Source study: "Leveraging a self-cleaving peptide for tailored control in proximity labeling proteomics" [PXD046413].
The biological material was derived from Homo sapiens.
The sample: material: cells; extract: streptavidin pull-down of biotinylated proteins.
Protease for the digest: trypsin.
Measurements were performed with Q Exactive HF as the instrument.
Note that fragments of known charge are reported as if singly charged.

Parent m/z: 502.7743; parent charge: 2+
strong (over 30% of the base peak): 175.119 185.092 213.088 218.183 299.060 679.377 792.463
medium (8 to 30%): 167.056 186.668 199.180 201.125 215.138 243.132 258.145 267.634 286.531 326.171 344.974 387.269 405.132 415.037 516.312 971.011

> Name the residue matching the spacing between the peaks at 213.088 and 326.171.
Gap of 113.083 observed, consistent with residue mass 113.084 for leucine or isoleucine (L/I).

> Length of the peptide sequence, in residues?
Residue count: 8.

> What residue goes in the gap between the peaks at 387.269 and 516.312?
Difference 129.043, in line with glutamate (E) (residue mass 129.043).

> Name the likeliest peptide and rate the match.
DPLYEIVR
Confidence in the match: secure

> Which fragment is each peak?
679.38 -> y(5), 792.46 -> y(6), 185.09 -> a(2), 175.12 -> y(1), 213.09 -> b(2), 516.31 -> y(4), 387.27 -> y(3), 243.13 -> internal-EI, 215.14 -> internal-EI-CO, 326.17 -> b(3)

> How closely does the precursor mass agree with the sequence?
The mass error is +0.2 ppm, as the calculated m/z is 502.7742.

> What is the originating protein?
Activity-dependent neuroprotector homeobox protein (ADNP, Q9H2P0), residues 174 to 181.

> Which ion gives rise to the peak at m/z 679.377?
m/z 679.377 is assigned as y(5), that is, the last 5 residues (YEIVR), charge 1+.

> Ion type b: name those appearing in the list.
b2 and b3.